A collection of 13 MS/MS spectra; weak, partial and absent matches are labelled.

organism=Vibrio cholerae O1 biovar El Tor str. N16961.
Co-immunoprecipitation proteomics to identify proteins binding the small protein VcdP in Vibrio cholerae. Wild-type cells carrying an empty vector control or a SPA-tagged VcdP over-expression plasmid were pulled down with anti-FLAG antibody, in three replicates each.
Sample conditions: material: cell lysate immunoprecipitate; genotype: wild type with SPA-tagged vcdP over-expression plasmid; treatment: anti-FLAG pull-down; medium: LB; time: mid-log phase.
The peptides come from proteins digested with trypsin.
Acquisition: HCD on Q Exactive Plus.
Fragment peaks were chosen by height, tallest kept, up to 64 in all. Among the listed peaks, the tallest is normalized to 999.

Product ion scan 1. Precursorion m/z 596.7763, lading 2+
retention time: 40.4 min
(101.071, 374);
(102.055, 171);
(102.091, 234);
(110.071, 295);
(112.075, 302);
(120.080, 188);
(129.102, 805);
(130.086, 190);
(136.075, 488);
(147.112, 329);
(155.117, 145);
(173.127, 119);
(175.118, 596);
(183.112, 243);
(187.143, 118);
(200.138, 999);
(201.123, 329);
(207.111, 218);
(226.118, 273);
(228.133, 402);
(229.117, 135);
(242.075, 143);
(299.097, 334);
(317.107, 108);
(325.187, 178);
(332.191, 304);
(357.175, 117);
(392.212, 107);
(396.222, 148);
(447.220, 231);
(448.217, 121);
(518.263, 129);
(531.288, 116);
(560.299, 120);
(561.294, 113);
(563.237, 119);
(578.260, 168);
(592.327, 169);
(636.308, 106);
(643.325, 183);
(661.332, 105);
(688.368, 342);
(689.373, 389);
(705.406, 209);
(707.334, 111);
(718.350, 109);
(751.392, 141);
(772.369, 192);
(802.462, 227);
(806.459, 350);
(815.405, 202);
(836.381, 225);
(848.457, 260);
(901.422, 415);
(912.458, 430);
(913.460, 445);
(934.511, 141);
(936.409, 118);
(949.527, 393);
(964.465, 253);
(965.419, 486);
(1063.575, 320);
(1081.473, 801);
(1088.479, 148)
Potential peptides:
#1 NLEEM(ox)IDGQK (high)
Annotation:
  101.07 Imm-Q
  102.06 Imm-E
  129.10 y1-H2O
  130.09 y1-NH3
  147.11 y1
  200.14 a2
  228.13 b2
  332.19 y3
  357.18 b3
  447.22 y4
  560.30 y5
  707.33 y6
  836.38 y7
  901.42 y8-CH4SO
  965.42 y8

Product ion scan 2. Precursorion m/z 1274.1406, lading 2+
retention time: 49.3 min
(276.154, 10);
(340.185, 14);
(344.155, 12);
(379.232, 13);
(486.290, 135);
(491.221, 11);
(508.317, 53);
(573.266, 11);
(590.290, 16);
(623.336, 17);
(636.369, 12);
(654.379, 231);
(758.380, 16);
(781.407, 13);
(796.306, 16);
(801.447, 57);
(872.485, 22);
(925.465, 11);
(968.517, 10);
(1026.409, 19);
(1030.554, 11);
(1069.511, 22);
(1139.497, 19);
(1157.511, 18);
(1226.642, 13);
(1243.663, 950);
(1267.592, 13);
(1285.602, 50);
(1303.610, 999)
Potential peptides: unidentified

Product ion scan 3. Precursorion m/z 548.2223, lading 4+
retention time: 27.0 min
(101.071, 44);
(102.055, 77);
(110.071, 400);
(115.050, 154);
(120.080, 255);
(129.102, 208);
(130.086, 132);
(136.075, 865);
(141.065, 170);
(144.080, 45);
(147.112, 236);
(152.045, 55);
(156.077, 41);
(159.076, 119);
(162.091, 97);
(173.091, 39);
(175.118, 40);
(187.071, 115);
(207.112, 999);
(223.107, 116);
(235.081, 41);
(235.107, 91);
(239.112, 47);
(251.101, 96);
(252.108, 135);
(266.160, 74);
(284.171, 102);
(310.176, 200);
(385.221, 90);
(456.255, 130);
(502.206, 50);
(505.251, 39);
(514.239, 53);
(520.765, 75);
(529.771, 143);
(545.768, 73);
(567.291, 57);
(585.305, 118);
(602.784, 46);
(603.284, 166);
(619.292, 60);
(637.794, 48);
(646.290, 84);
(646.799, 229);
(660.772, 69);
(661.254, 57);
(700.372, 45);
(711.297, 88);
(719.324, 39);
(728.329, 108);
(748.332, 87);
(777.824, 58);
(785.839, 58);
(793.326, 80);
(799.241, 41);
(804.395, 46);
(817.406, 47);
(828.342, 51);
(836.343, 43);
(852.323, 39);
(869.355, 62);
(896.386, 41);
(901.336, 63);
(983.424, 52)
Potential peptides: no confident match

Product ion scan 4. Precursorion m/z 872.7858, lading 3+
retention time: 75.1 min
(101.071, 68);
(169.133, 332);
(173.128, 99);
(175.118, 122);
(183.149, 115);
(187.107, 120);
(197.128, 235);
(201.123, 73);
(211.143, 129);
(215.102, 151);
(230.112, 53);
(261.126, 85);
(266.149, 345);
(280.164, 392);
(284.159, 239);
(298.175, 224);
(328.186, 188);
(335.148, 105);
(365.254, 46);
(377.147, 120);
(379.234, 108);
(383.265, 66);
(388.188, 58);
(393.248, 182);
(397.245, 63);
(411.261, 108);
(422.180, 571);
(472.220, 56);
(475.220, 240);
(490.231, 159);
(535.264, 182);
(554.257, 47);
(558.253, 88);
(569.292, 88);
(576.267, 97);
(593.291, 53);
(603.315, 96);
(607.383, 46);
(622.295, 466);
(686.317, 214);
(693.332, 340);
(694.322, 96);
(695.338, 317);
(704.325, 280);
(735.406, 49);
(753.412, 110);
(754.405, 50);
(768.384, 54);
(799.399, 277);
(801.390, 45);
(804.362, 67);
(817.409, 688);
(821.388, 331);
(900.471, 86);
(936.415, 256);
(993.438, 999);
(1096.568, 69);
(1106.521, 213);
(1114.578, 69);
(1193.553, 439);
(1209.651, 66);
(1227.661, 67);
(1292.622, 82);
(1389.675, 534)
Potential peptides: not identified

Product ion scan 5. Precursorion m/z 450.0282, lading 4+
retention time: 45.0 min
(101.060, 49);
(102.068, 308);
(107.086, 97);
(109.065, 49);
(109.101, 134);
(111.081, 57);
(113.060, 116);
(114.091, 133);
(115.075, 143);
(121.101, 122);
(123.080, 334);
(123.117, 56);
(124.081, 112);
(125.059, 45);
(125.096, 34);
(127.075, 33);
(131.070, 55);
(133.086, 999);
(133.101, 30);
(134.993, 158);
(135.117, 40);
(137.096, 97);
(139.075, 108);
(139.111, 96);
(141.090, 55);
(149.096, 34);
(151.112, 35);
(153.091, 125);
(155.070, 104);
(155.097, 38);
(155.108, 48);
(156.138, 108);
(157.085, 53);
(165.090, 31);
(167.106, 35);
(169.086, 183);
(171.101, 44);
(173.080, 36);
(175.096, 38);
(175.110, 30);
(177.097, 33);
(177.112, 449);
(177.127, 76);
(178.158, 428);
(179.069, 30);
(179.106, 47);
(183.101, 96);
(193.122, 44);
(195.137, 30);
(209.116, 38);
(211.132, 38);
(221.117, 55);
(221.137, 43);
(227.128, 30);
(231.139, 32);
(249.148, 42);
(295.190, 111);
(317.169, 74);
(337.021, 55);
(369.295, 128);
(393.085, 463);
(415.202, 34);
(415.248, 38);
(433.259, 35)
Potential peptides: unidentified

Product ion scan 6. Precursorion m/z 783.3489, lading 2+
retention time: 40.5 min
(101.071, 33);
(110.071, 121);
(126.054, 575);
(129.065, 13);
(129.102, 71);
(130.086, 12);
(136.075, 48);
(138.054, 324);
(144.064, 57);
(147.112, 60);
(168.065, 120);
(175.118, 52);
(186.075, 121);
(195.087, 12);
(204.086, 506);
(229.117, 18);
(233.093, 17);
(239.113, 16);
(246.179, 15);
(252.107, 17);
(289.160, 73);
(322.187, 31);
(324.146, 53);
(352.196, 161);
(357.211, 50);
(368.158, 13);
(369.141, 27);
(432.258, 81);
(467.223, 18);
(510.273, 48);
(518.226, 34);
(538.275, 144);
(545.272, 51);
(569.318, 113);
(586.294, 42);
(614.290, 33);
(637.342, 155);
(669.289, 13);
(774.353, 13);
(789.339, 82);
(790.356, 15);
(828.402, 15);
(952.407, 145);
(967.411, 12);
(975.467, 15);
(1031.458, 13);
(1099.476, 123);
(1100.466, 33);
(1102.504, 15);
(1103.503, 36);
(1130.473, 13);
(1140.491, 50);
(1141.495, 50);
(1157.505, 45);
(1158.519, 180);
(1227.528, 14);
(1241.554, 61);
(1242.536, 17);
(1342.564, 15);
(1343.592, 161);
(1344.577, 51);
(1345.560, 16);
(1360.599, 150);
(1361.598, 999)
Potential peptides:
#1 VETHFYGVDNDNR (fairly high)
Annotation:
  110.07 Imm-H
  136.08 Imm-Y
  175.12 y1
  229.12 b2
  289.16 y2
  467.22 b4
  518.23 y4
  586.29 a5
  614.29 b5
  669.29 y11++
  789.34 y7
  952.41 y8
  1099.48 y9

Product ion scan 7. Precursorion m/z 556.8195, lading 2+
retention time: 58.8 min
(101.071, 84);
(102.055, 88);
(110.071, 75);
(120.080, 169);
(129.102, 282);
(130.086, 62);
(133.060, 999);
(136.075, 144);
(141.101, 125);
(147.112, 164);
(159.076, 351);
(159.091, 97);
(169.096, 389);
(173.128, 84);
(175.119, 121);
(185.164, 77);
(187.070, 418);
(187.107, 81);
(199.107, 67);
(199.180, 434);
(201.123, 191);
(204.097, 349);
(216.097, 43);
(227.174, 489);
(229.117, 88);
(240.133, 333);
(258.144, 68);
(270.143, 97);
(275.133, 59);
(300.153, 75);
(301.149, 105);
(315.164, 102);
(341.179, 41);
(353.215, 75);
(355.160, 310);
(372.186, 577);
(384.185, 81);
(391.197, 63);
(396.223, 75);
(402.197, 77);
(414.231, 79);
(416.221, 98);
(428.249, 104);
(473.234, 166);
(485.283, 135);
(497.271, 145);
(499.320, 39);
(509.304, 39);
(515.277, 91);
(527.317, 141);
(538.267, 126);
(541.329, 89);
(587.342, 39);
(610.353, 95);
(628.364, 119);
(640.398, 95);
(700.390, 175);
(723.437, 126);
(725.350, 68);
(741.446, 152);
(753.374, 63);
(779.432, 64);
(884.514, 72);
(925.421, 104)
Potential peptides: no peptide assigned

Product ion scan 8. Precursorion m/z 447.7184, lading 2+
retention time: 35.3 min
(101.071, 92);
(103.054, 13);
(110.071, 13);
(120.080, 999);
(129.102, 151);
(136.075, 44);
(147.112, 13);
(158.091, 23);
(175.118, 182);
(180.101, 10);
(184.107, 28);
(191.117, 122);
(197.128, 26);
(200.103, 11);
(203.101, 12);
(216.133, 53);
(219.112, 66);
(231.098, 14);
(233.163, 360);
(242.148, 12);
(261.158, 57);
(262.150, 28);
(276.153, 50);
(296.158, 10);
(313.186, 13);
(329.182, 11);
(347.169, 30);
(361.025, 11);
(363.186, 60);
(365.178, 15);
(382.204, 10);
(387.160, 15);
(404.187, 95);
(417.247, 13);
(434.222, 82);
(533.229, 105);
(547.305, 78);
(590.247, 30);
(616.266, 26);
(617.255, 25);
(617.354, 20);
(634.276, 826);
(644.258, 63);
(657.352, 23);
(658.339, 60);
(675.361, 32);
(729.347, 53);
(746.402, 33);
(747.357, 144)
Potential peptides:
#1 FLTENDR (fairly high)
Annotation:
  120.08 Imm-F
  158.09 y1-NH3
  175.12 y1
  203.10 int(TE-CO)
  231.10 int(TE)
  233.16 a2
  261.16 b2
  365.18 y6-H2O++
  387.16 y3-NH3
  404.19 y3
  533.23 y4
  616.27 y5-H2O
  617.26 y5-NH3
  634.28 y5
  729.35 y6-H2O
  747.36 y6

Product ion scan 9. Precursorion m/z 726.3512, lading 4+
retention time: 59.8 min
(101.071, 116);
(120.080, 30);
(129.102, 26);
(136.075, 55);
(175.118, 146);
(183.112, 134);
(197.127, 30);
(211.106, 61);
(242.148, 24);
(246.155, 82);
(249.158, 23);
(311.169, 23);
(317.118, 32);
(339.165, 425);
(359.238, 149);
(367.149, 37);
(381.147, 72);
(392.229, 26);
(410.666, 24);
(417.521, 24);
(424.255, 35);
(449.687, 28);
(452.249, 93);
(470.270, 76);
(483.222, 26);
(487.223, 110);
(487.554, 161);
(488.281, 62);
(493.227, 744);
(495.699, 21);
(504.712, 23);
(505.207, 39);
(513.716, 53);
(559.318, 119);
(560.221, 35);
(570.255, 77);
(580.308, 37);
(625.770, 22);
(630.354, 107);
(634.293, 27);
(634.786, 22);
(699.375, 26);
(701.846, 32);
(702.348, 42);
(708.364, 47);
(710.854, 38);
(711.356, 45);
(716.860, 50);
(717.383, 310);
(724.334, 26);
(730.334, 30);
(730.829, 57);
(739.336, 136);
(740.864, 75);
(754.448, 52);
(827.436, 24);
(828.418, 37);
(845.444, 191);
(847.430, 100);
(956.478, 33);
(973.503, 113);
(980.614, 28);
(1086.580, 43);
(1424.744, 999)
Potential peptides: no peptide assigned

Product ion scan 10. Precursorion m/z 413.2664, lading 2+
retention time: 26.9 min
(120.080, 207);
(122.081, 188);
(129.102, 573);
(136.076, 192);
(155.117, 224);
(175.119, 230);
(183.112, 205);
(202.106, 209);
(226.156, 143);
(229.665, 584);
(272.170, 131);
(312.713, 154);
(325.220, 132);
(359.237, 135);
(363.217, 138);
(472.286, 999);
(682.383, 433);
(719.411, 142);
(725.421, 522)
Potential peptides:
#1 KKSLPPR (very low)
Annotation:
  175.12 y1
  272.17 y2

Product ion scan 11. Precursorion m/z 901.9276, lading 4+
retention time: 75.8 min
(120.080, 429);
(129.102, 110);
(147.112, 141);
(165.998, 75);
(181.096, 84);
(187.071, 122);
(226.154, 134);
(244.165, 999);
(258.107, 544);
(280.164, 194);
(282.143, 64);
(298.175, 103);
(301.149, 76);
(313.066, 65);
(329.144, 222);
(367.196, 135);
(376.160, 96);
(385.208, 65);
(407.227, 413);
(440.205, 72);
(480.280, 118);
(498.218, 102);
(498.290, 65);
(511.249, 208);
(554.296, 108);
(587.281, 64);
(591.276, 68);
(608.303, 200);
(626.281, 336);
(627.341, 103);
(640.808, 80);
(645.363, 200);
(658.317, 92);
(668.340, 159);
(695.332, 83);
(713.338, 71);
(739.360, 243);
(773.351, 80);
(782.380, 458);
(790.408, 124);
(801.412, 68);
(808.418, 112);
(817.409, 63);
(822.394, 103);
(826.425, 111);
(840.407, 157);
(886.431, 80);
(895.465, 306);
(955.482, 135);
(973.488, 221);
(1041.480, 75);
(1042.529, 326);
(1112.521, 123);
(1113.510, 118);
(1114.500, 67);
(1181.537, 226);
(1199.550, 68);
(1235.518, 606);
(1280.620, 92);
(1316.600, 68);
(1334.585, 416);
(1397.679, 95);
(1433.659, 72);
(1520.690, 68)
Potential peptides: unknown

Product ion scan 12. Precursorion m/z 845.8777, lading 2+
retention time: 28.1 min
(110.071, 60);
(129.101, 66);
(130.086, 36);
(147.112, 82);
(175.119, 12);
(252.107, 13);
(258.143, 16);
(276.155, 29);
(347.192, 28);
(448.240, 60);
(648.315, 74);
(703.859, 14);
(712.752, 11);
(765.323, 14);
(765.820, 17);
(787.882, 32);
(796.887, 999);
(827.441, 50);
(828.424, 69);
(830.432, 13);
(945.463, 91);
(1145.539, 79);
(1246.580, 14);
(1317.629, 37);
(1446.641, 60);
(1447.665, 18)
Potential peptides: unidentified

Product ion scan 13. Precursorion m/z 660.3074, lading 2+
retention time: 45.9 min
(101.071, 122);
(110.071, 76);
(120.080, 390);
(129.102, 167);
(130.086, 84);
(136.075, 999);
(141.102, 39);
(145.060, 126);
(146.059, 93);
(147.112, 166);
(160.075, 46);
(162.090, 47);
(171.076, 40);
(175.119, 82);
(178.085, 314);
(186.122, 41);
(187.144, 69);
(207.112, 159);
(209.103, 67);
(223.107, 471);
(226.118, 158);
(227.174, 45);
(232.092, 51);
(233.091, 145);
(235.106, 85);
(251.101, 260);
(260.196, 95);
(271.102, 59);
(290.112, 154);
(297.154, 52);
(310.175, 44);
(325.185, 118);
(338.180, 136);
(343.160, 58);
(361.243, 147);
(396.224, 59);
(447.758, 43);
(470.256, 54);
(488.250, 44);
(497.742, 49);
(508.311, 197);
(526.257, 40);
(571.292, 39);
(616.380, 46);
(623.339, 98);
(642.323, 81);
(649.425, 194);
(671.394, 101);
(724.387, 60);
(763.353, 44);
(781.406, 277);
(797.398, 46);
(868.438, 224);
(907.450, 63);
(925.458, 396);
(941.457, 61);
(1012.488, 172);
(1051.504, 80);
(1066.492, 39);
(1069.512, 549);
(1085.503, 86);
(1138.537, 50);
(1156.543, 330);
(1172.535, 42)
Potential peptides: unknown